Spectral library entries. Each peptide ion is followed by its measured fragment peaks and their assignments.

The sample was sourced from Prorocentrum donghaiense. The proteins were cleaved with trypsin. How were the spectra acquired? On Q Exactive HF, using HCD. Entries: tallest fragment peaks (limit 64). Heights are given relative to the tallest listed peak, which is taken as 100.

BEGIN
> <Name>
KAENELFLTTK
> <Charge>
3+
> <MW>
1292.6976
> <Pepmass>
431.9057
 ProductMz     height assignment
--------------------------------
   715.410          3
   685.349          3         b6
   659.408          2
   644.373          4
   642.378          4
   621.306          9
   616.401          4
   609.355         15         y5
   572.263         17         b5
   555.238          4     b5-NH3
   545.304          5
   506.270          2
   462.290         10         y4
   444.171          3  int. AENE
   426.196          5     b4-NH3
   349.205         17         y3
   331.195          2     y3-H2O
   326.170          5
   306.159          4
   304.366          3
   302.039          2
   290.132          2
   272.174         12
   267.115          9
   261.157          3    int. LF
   260.197          4
   255.147          3
   248.160         16         y2
   246.143          2
   244.165         14
   233.164          8 int. LF-CO
   230.150          3     y2-H2O
   222.095          2
   219.577          4
   219.112          5
   215.139          3    int. LT
   210.466          2
   205.097         10
   200.104          2
   197.128         10 int. LT-H2O
   196.144          3
   191.118         10
   185.093          3
   183.150          2
   177.102         42
   175.119         11
   173.128         11
   159.092          2
   153.791          2
   147.112         28         y1
   136.076          3
   130.086         19     y1-NH3
   129.102         26     y1-H2O
   129.066          2
   128.441          2
   127.087          2
   120.081        100 immonium F
   104.053         12
   102.055         14 immonium E
END
Assignment confidence: firm

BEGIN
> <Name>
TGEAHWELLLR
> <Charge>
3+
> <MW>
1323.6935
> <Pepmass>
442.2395
 ProductMz     height assignment
--------------------------------
   829.492         34         y6
   692.297          7
   643.414         19         y5
   577.272         14
   547.226         11
   514.369         12         y4
   485.249          6
   464.226          8
   432.215          7
   424.208          7
   414.241         11
   401.286          8         y3
   395.169          8  int. GEAH
   391.193         49
   371.187          7
   367.173          7
   353.181         10
   338.180         20
   329.147         10
   304.160         12
   288.202          6         y2
   285.135         12
   277.138         11
   276.135          8
   257.138          8
   243.134          8
   242.149          6
   238.126         23
   237.122         17
   225.123         10
   223.107         10
   219.112         13
   215.138          6
   209.104         12
   205.097         31
   201.123          7
   200.102          9
   197.128         10
   191.118         25
   187.071          8
   181.108          7
   177.102         26
   175.119         54         y1
   173.128         15
   170.060          9
   166.086         25
   159.091         67 immonium W
   159.076         15         b2
   158.092         11     y1-NH3
   157.133          8
   147.113         12
   141.066          6     b2-H2O
   136.076         12
   132.080         10
   131.081         10         a2
   130.086          8
   130.065         34
   129.102         18
   120.081        100
   113.071          7
   110.071         89 immonium H
   104.053         13
   102.055         16 immonium E
   101.071         18
END
Assignment confidence: firm